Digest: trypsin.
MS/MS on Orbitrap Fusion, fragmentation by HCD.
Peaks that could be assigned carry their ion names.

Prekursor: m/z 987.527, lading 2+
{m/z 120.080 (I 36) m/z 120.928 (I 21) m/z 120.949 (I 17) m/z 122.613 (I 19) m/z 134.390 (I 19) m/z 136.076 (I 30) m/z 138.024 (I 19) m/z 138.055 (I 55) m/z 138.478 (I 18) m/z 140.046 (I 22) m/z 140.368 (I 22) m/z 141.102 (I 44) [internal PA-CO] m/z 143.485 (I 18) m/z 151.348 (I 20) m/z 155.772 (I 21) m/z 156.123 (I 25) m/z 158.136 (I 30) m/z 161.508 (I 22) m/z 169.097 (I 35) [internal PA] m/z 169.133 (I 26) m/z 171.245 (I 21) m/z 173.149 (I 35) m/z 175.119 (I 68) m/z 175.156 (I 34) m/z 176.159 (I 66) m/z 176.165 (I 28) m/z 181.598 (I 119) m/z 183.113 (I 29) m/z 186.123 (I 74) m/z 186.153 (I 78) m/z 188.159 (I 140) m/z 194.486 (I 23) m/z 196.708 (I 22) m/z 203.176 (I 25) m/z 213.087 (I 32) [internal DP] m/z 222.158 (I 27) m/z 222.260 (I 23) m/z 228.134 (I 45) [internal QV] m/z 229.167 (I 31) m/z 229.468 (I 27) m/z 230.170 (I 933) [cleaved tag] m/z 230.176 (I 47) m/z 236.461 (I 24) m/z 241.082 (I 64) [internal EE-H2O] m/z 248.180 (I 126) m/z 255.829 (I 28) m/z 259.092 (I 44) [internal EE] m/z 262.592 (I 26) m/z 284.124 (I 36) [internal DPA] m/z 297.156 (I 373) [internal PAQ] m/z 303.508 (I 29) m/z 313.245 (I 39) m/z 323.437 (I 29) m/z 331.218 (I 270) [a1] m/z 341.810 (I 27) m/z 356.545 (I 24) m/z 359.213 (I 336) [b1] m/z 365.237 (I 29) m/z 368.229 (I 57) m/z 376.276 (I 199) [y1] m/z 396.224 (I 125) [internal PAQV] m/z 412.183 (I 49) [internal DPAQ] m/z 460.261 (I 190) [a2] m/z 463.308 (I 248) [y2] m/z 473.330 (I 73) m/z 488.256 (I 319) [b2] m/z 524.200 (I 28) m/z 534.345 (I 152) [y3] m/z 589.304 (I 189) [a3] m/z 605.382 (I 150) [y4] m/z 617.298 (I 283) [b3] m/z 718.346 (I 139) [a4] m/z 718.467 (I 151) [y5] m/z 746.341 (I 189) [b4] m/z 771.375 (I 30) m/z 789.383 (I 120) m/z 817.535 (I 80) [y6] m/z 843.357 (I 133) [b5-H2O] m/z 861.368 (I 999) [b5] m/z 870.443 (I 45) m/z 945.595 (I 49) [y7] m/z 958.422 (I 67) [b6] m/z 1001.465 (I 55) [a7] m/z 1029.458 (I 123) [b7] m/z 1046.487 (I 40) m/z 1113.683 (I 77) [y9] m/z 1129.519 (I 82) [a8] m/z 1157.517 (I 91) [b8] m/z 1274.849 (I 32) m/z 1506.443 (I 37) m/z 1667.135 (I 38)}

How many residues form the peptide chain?
Its length is 14 residues.

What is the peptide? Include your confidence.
{"(tmt)-EEEEDPAQVLAASK(tmt)": 0.99}

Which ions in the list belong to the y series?
y1, y2, y3, y4, y5, y6, y7 and y9.